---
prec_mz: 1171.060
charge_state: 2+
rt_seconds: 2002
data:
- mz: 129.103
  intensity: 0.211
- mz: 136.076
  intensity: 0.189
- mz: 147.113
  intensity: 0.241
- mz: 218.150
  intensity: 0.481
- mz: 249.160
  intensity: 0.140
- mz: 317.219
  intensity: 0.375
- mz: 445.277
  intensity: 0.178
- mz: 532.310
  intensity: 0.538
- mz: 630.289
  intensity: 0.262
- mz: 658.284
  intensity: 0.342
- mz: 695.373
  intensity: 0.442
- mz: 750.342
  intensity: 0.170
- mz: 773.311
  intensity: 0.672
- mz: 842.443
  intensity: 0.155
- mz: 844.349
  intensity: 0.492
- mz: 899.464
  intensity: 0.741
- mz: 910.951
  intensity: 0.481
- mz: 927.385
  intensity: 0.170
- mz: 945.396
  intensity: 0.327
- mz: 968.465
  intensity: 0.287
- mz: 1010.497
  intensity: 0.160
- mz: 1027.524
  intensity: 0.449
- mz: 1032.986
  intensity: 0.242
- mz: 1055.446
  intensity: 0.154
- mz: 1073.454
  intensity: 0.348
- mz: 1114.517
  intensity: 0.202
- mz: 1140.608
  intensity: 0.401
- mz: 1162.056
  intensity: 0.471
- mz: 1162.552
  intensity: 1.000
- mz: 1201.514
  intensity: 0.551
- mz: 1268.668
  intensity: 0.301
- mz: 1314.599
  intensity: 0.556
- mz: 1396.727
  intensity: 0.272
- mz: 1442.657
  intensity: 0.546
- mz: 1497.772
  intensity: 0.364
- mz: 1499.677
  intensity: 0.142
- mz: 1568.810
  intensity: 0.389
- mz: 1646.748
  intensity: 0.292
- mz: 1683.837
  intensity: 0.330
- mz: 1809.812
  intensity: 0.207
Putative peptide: IYEDHDATQQLQGFYSQVAK [firm]
Mods: none; Calculated monoisotopic mass: 2340.1022 Da; Matched intensity: 100%; Protein match: Inter-alpha-trypsin inhibitor heavy chain H1 (ITIH1, P19827); Organism: Homo sapiens; Neutral mass: 2340.105 Da; Residues whose order the peaks leave open: none
Peak annotations: y1 147.113, y2 218.150, y3 317.219, y4 445.277, y5 532.310, y6 695.373, y7 842.443, y8 899.464, y9 1027.524, y10 1140.608, y11 1268.668, y12 1396.727, y13 1497.772, y14 1568.810, y15 1683.837, y16(2+) 910.951, y17(2+) 968.465, y18(2+) 1032.986, y19(2+) 1114.517, b5 658.284, b6 773.311, b7 844.349, b8 945.396, b9 1073.454, b10 1201.514, b11 1314.599, b12 1442.657, b13 1499.677, b13(2+) 750.342, b14 1646.748, b15 1809.812, y1-H2O 129.103, y9-NH3 1010.497, b8-H2O 927.385, b9-H2O 1055.446, a2 249.160, a5 630.289, p-H2O(2+) 1162.056, p-NH3(2+) 1162.552, Imm-Y 136.076

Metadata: Sample species: Homo sapiens. Experimental condition: material: blood plasma; clinical group: obesity; extract: undepleted plasma digest. Proteins were cut into peptides with trypsin. Fragmentation mode: HCD.